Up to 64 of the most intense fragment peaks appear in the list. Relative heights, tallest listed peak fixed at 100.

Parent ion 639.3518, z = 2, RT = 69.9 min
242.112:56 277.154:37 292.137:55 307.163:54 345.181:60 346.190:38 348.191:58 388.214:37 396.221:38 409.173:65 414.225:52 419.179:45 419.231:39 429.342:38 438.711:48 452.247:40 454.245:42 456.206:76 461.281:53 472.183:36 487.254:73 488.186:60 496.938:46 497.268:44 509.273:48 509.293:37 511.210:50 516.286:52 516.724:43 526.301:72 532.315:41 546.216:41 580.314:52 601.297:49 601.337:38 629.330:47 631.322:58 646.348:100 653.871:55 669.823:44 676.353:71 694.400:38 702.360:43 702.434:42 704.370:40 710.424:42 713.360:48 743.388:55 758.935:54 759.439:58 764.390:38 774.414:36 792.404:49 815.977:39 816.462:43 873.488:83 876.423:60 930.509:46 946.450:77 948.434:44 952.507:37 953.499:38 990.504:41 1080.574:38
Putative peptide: YLALANQVLSW [0.99]
Mods: none
Molecular formula: C61H92N14O16
Precursor error: +5.8 ppm
Intensity explained: 16%
Backbone bonds with an ion: 7 of 10
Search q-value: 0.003
Protein: Exportin-4 (XPO4, Q9C0E2)
Species: Homo sapiens
Precursor neutral mass: 1276.689 Da
Residues the ladder does not order: Y1-L2, L9-W11
Fragment assignments:
930.509: y8
277.154: b2
348.191: b3
461.281: b4
532.315: b5
646.348: b6
774.414: b7
873.488: b8
629.330: b6-NH3

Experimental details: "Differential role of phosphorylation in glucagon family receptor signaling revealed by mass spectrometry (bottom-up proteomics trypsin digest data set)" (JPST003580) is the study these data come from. The sample derives from Homo sapiens. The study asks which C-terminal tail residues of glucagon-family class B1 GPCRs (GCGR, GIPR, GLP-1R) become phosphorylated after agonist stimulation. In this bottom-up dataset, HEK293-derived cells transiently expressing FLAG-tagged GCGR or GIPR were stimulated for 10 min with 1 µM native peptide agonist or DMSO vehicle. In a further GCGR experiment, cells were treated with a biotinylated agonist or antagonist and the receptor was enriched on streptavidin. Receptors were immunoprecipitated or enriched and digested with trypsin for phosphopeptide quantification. Sample conditions: strain: FreeStyle 293-F; material: cells; treatment: vehicle (DMSO); time: 10 min. The proteins were cleaved with trypsin.